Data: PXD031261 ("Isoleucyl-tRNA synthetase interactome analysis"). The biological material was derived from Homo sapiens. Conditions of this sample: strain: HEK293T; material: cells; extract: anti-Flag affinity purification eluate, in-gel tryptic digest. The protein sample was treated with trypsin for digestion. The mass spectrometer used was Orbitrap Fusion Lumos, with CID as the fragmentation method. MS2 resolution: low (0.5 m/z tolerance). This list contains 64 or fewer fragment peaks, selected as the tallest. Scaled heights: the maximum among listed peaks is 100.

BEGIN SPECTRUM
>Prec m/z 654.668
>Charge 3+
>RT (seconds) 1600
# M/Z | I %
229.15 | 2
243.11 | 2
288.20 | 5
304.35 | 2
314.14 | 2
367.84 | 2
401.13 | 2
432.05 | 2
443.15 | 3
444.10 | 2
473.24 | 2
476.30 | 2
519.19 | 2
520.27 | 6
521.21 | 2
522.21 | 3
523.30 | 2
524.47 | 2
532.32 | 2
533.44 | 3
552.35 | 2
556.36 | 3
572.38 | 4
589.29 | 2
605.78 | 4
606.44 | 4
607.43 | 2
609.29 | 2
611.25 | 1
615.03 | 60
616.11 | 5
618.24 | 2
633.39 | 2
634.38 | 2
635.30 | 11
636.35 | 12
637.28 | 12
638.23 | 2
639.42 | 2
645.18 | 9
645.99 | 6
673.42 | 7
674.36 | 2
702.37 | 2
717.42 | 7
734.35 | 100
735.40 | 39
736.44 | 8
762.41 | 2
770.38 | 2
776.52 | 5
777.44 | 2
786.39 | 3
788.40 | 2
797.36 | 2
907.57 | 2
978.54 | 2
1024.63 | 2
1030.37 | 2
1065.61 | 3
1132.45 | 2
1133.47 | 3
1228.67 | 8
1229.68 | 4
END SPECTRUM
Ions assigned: y4 (572.38), y5 (673.42), y6 (786.39), y10 (1228.67), y10++ (615.03), b4 (522.21), b5 (635.30), b6 (734.35), b6++ (367.84), b9++ (524.47), b11++ (645.18), b6-NH3 (717.42), b11-H2O++ (636.35), y5 iso1 (674.36), b6 iso1 (735.40), y10 iso1 (1229.68)
Assignment: KKC(+47.98)NLVPTDEITVYYK
How sure: leaning
Precursor neutral mass: 1960.982 Da